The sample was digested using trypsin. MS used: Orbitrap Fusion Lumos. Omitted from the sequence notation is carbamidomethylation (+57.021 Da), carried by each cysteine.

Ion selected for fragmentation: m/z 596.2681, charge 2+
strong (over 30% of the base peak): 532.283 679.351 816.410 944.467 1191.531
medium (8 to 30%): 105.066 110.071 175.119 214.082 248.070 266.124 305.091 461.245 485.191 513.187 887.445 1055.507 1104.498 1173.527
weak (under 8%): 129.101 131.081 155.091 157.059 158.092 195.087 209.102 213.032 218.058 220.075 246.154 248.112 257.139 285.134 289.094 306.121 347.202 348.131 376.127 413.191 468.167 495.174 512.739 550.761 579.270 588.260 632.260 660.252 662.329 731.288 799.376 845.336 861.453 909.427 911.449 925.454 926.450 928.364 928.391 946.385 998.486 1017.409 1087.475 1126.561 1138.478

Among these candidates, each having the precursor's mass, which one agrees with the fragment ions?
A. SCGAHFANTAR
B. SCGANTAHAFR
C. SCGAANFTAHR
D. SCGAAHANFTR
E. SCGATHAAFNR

Option: A; peptide: SCGAHFANTAR.

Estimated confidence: firm
Labelled peaks: {"imm(H)": 110.071, "y1-NH3": 158.092, "y1": 175.119, "int AH": 209.102, "int CG": 218.058, "a2": 220.075, "y2": 246.154, "b2": 248.070, "int HF-CO": 257.139, "int GAH": 266.124, "int HF": 285.134, "int CGA": 289.094, "b3": 305.091, "y3": 347.202, "a4": 348.131, "b4": 376.127, "int GAHF": 413.191, "y4": 461.245, "a5": 485.191, "b5-H2O": 495.174, "b5": 513.187, "y5": 532.283, "a6": 632.260, "b6": 660.252, "y6-NH3": 662.329, "y6": 679.351, "b7": 731.288, "y7-NH3": 799.376, "y7": 816.410, "b8": 845.336, "y8": 887.445, "y9-H2O": 926.450, "b9-H2O": 928.364, "y9": 944.467, "b9": 946.385, "b10": 1017.409, "y10-NH3": 1087.475, "y10": 1104.498, "p": 1191.531}